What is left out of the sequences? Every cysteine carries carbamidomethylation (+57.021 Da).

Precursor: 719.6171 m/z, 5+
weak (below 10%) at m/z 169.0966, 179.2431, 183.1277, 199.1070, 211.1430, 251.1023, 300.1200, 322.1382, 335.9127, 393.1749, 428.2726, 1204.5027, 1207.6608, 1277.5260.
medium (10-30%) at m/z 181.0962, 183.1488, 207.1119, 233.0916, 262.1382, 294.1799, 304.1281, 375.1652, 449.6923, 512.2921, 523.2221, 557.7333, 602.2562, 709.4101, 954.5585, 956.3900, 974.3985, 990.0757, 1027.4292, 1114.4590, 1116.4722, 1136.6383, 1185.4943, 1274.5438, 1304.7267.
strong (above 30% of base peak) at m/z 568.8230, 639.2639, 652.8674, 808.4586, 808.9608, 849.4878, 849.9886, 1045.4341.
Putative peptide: NLYRPKVPIFIAVGEPIAPTLPAPELTALLHSR
Certainty: 0.90
PTMs: none
Calculated monoisotopic mass: 3593.0497 Da
Precursor error: -0.2 ppm
Share of listed intensity explained: 49%
Taxon: Mycolicibacterium smegmatis
Marked peaks: 512.2921: y4, 568.8230: y10 2+, 652.8674: y12 2+, 709.4101: y13 2+, 808.4586: y15 2+, 808.9608: y15 2+ isotope, 849.4878: b15 2+, 849.9886: b15 2+ isotope, 954.5585: b17 2+, 990.0757: b18 2+, 1136.6383: y10, 1304.7267: y12

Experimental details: Species of origin: Mycolicibacterium smegmatis. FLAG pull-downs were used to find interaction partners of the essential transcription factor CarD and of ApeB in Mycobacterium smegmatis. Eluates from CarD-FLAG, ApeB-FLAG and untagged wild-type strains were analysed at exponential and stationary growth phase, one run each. Sample conditions: material: cells; genotype: ApeB-FLAG; treatment: anhydrotetracycline induction; dose: 10 ng/mL anhydrotetracycline; time: stationary phase (24 h); medium: Middlebrook 7H9 with 0.2% glycerol and 0.05% Tween 80; extract: anti-FLAG immunoprecipitation eluate. The proteins were cleaved with trypsin. How were the spectra acquired? On Orbitrap Fusion Lumos, using HCD.